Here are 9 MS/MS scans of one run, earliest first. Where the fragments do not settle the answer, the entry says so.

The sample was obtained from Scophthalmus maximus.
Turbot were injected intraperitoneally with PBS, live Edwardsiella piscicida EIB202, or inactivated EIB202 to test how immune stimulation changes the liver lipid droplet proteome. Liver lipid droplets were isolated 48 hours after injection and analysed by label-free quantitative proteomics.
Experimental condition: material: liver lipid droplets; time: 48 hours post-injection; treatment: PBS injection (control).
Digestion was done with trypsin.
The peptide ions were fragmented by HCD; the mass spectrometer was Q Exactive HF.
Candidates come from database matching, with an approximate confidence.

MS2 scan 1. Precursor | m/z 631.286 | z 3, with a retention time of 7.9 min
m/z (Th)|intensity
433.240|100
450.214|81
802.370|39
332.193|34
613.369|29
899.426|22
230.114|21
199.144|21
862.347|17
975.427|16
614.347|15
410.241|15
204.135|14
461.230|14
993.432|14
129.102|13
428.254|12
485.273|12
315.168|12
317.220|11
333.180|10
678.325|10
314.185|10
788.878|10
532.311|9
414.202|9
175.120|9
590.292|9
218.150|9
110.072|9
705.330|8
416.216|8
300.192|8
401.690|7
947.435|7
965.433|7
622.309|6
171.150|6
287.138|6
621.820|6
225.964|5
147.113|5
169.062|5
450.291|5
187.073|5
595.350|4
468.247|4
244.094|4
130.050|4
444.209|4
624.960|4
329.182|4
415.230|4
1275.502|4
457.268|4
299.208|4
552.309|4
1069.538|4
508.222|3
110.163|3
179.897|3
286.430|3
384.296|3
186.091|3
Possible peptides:
1. EGEPASHN(deam)GLPPDQESAR (85%)
Modifications: deamidation on N8
Molecular formula: C77H118N24O32
Fragment annotation: 450.214 [y8++], 802.370 [y7], 899.426 [y8], 862.347 [b9-H2O], 975.427 [b10-H2O], 993.432 [b10], 788.878 [y15++], 175.120 [y1], 590.292 [y5], 110.072 [imm. H], 705.330 [y6], 401.690 [y7++], 965.433 [a10], 287.138 [y5-NH3++], 169.062 [b2-H2O], 187.073 [b2], 1069.538 [y10], 508.222 [int(PASHN(deam))]

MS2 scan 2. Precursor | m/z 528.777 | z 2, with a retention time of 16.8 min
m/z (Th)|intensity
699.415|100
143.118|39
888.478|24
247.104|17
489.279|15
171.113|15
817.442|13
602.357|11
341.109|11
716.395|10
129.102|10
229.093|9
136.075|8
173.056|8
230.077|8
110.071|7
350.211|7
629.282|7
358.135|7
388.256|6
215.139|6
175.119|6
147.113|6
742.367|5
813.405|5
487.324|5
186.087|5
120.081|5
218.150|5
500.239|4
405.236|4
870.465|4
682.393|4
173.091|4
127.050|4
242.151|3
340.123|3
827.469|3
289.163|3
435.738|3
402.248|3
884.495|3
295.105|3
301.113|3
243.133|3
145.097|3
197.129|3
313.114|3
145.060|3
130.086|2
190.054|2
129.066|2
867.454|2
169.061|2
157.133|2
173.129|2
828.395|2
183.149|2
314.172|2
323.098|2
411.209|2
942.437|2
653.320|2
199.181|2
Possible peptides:
1. GN(deam)GQPLSLNR (98%)
Modifications: deamidation on N2
Molecular formula: C43H73N15O16
Fragment annotation: 699.415 [y6], 489.279 [y4], 602.357 [y5], 341.109 [b4-NH3], 173.056 [b2], 230.077 [b3], 350.211 [y6++], 358.135 [b4], 175.119 [y1], 186.087 [int(GQ)], 405.236 [y7-H2O++], 682.393 [y6-NH3], 340.123 [b4-H2O], 827.469 [y7], 289.163 [y2], 402.248 [y3], 884.495 [y8], 301.113 [int(N(deam)GQ)], 145.060 [a2]

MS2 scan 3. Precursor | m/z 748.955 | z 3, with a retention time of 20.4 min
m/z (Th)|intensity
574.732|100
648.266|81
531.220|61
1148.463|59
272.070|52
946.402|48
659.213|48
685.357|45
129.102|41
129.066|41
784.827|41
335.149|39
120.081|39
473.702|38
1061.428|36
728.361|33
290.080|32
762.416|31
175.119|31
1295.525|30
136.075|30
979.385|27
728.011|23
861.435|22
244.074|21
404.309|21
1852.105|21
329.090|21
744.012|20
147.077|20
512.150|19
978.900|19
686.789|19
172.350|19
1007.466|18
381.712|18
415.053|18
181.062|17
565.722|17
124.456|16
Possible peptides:
1. EC(cam)GSNEC(cam)LFSN(deam)GGC(cam)SHIC(cam)R (90%)
Modifications: carbamidomethylation on C2, carbamidomethylation on C7, deamidation on N11, carbamidomethylation on C14 and carbamidomethylation on C18
Molecular formula: C86H133N29O34S4
Fragment annotation: 574.732 [y10++], 648.266 [y11++], 531.220 [y9++], 1148.463 [y10], 272.070 [b2-H2O], 946.402 [y8], 659.213 [b6-H2O], 784.827 [y13++], 335.149 [y2], 120.081 [imm. F], 473.702 [y8++], 1061.428 [y9], 290.080 [b2], 175.119 [y1], 1295.525 [y11], 329.090 [b3-H2O], 565.722 [y10-H2O++]

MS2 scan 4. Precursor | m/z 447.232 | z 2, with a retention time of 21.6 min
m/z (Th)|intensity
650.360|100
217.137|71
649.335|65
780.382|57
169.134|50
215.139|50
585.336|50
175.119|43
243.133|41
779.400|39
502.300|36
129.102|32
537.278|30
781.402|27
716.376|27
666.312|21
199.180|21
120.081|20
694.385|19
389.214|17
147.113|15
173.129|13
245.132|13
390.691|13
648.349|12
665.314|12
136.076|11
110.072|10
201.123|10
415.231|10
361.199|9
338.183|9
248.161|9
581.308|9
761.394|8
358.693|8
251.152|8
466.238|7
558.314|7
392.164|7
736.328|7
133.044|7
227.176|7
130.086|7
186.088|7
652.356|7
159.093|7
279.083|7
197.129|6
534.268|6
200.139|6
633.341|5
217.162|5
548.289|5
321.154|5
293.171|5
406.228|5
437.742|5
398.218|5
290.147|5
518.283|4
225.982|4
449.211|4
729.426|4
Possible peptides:
1. IMM(ox)LVDR (50%)
2. LMM(ox)LQNK (50%)
Another sequence also explains some of the peaks.
Fragment annotation, assuming the first: 217.137 [a2], 649.335 [y5], 780.382 [y6], 585.336 [y5-CH4SO], 175.119 [y1], 502.300 [y4], 716.376 [y6-CH4SO], 389.214 [y3], 245.132 [b2], 390.691 [y6++], 415.231 [precursor-CH4SO++], 358.693 [y6-CH4SO++], 392.164 [b3], 290.147 [y2]

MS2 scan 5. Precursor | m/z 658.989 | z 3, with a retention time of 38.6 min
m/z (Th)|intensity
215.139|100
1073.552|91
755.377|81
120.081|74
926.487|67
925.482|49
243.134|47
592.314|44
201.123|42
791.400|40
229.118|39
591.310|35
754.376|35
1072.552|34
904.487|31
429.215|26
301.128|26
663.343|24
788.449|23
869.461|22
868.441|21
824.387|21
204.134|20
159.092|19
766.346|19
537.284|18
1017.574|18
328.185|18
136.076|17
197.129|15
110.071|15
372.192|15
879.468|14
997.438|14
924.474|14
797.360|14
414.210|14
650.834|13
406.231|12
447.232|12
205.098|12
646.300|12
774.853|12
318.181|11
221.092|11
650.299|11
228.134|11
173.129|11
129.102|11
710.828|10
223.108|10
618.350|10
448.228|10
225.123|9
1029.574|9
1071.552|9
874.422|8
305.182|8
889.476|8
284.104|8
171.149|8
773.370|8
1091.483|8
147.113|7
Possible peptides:
1. DLVVQETVEDIDKN(deam)GDGK (80%)
Fragment annotation: 201.123 [a2], 229.118 [b2], 824.387 [y15++], 204.134 [y2], 766.346 [y14-NH3++], 328.185 [b3], 646.300 [y12++], 774.853 [y14++], 129.102 [y1-H2O], 710.828 [y13++], 1091.483 [y10], 147.113 [y1]

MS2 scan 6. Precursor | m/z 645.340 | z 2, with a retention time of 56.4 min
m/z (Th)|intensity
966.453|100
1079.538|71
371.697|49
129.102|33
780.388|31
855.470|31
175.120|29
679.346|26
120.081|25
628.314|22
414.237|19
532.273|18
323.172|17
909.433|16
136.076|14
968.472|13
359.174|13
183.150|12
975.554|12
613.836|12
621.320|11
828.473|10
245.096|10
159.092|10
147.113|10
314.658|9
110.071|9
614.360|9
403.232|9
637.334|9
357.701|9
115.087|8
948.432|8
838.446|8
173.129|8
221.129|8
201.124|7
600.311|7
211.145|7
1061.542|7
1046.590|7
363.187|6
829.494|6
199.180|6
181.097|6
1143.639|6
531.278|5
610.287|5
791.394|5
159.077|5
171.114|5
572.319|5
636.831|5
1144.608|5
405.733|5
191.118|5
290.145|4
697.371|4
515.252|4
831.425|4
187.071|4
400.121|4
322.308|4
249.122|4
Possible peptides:
1. PLLGETFELDR (99%)
Modifications: none
Molecular formula: C58H92N14O19
Peptide ends: one end was not made by the enzyme
Fragment annotation: 966.453 [y8], 1079.538 [y9], 780.388 [y6], 175.120 [y1], 679.346 [y5], 120.081 [imm. F], 532.273 [y4], 909.433 [y7], 183.150 [a2], 403.232 [y3], 221.129 [int(TF-CO)], 211.145 [b2], 159.077 [int(GE-CO)], 171.114 [int(LG)], 636.831 [precursor-NH3++], 290.145 [y2], 515.252 [y4-NH3], 187.071 [int(GE)], 249.122 [int(TF)]

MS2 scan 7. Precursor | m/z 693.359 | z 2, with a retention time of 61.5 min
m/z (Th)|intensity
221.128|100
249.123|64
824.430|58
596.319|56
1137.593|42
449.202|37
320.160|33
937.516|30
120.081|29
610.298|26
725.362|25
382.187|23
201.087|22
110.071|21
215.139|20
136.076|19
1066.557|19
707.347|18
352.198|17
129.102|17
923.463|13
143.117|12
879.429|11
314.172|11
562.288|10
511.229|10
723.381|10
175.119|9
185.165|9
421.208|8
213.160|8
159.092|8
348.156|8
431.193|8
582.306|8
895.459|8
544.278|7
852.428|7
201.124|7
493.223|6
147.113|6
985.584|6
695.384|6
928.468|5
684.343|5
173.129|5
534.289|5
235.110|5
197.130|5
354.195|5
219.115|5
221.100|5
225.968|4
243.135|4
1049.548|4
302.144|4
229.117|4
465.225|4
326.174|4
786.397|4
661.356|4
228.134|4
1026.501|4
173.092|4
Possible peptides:
1. TFAEIVEPFHPV (99%)
Modifications: none
Molecular formula: C67H96N14O18
Protein's organism: Scophthalmus maximus
Peptide ends: one end was not made by the enzyme
Fragment annotation: 221.128 [a2], 249.123 [b2], 824.430 [y7], 596.319 [y5], 1137.593 [y10], 449.202 [b4], 320.160 [b3], 937.516 [y8], 120.081 [imm. F], 725.362 [y6], 382.187 [int(PFH)], 201.087 [int(AE)], 110.071 [imm. H], 215.139 [y2], 1066.557 [y9], 707.347 [y6-H2O], 352.198 [y3], 314.172 [int(AEI)], 562.288 [b5], 511.229 [int(EPFH)], 185.165 [int(IV-CO)], 421.208 [a4], 213.160 [int(IV)], 348.156 [int(FAE)], 431.193 [b4-H2O], 544.278 [b5-H2O], 201.124 [int(VE-CO)], 534.289 [a5], 197.130 [y2-H2O], 219.115 [int(FA)], 243.135 [int(EI)], 229.117 [int(VE)], 326.174 [int(VEP)], 661.356 [b6], 173.092 [int(AE-CO)]

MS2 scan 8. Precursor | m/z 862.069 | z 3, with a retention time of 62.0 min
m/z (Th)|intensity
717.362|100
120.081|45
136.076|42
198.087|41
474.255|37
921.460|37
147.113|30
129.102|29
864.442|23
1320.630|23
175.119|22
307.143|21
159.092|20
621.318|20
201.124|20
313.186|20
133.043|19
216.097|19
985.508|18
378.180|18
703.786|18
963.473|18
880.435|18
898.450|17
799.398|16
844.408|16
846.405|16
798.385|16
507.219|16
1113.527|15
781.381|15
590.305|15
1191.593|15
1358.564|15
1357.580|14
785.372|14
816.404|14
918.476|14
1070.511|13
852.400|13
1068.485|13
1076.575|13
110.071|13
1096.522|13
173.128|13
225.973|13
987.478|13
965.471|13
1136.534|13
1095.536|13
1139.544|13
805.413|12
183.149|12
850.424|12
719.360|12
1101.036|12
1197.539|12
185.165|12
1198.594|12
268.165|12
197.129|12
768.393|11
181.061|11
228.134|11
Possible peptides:
1. APVLDDSTVSQLC(cam)EM(ox)GFPLEAC(cam)K isolated at M+1 (99%)
Modifications: carbamidomethylation on C13, oxidation on M15 and carbamidomethylation on C22
Molecular formula: C109H175N27O39S3
Fragment annotation: 717.362 [y6], 120.081 [imm. F], 921.460 [y8], 147.113 [y1], 129.102 [y1-H2O], 864.442 [y7], 307.143 [y2], 133.043 [imm. C(cam)], 378.180 [y3], 880.435 [b9-H2O], 898.450 [b9], 799.398 [b8], 846.405 [y7-H2O], 507.219 [y4], 1113.527 [b11], 781.381 [b8-H2O], 1357.580 [y11], 1068.485 [y9], 1096.522 [b11-NH3], 1095.536 [b11-H2O], 1197.539 [y10], 268.165 [b3]

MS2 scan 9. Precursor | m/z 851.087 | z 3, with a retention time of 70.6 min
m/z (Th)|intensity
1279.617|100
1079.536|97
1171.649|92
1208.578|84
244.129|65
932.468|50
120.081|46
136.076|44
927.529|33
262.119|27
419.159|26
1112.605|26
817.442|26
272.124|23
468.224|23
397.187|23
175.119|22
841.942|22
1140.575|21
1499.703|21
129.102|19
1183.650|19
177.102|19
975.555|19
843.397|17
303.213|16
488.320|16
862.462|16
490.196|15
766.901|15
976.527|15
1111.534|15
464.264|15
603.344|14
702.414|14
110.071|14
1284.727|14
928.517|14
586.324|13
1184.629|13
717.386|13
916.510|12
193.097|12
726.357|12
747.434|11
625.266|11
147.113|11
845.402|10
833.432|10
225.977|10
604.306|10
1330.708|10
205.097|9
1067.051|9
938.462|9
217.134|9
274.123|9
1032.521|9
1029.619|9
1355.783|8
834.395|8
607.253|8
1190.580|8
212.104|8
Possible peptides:
1. (cam)-DVM(ox)AFNSEAGTALPFPIIADDKR (55%)
2. D(cam)VM(ox)AFNSEAGTALPFPIIADDKR (10%)
The peaks do not settle the modification site.
Fragment annotation, assuming the first: 1171.649 [y10], 244.129 [a2], 120.081 [imm. F], 927.529 [y8], 419.159 [b3], 272.124 [b2], 175.119 [y1], 1140.575 [y21++], 303.213 [y2], 490.196 [b4], 464.264 [y8++], 1284.727 [y11], 586.324 [y10++], 717.386 [y6], 845.402 [precursor-NH3+++], 604.306 [y5], 1067.051 [y20++], 1355.783 [y12]